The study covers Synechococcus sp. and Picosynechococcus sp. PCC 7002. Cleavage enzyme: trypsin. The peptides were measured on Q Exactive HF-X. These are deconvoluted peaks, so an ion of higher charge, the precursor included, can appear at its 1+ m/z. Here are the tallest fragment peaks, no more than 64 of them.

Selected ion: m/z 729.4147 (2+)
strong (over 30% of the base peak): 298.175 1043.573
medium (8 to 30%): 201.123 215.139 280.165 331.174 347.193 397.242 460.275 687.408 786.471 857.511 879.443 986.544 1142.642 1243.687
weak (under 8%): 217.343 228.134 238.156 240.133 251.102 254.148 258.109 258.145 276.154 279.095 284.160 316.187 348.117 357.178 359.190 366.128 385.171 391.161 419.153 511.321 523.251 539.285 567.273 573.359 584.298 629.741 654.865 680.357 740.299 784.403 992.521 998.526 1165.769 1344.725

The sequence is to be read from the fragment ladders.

A precursor at m/z 729.4147 with charge 2+ means a neutral mass of 1456.815 Da.

The y series goes from the C-terminus, and its starting value is water plus a proton (19.018):
y2 276.154: +257.136 = a gap that could be A + W, or E + K, or R + T
y3 347.193: +71.039 = A
y4 460.275: +113.082 = L/I
y5 573.359: +113.084 = L/I
y6 687.408: +114.049 = N
y7 786.471: +99.063 = V
y8 857.511: +71.040 = A
y9 986.544: +129.033 = E
y10 1043.573: +57.029 = G
y11 1142.642: +99.069 = V
y12 1243.687: +101.045 = T
y13 1344.725: +101.038 = T
From the last y ion to the intact peptide (MH+): 113.10 = L/I

Start at 1.007 (a proton) and follow the b series from the N-terminus:
b2 215.139: +214.132 = a gap that could be L/I + T
b3 316.187: +101.048 = T

That gives LTTVGEAVNLLA[257.136 Da]; these steps do not settle the rest. L is written for L/I.

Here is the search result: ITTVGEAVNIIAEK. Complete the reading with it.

257.136 Da is EK, whose residues add up to 257.138.
The peptide's calculated mass is 1456.814 Da.

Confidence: confident, 99%
Interpreted peaks:
mz,ion
276.154,y2+
347.193,y3+
460.275,y4+
573.359,y5+
687.408,y6+
786.471,y7+
857.511,y8+
986.544,y9+
1043.573,y10+
1142.642,y11+
1243.687,y12+
1344.725,y13+
215.139,b2+
316.187,b3+
258.145,y2-H2O+
298.175,b3-H2O+
397.242,b4-H2O+
201.123,internal TV
228.134,internal NI
258.109,internal GEA
357.178,internal VGEA
359.190,internal TTVG